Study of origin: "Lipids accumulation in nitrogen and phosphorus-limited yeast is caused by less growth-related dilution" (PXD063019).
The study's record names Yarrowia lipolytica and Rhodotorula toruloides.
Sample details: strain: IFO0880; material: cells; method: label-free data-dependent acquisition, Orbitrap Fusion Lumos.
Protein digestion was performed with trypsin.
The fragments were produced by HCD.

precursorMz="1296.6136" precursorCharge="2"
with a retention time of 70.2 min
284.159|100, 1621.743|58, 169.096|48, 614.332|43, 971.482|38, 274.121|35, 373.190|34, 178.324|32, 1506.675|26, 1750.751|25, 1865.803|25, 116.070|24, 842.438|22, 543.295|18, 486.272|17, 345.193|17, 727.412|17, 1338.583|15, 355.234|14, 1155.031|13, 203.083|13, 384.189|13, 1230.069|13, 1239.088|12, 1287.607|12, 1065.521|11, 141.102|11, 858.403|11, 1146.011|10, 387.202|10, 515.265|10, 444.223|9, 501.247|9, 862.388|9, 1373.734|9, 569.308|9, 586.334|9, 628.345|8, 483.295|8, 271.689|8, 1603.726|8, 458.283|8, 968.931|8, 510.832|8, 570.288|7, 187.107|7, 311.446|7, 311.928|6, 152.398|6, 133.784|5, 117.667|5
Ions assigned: 284.159 y3 | 1621.743 y18 | 169.096 y2-H2O | 614.332 b7 | 971.482 b10 | 274.121 b3 | 373.190 b4 | 1506.675 y17-H2O | 1865.803 y20 | 116.070 y1 | 842.438 b9 | 543.295 b6 | 486.272 b5 | 345.193 a4 | 727.412 b8 | 355.234 int. AAVL | 1155.031 b25 2+ | 203.083 b2 | 1230.069 b27-H2O 2+ | 1239.088 b27 2+ | 1287.607 parent-H2O 2+ | 1065.521 y12 | 586.334 a7 | 1603.726 y18-H2O | 570.288 y7 | 187.107 y2
Interpretation: MAAVLGALDEPSGAEDHIASSAGGTPAP
Posterior probability: 0.99
Modified residues: none | Molecular formula: C109H174N30O41S | Intensity explained: 71% | Backbone bonds with an ion: 14 of 27 | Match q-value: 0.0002 | Organism: Rhodotorula toruloides | Observed mass: 2591.213 Da | Order taken from the database: M1-A2, P11-D16, H17-S21, A22-T25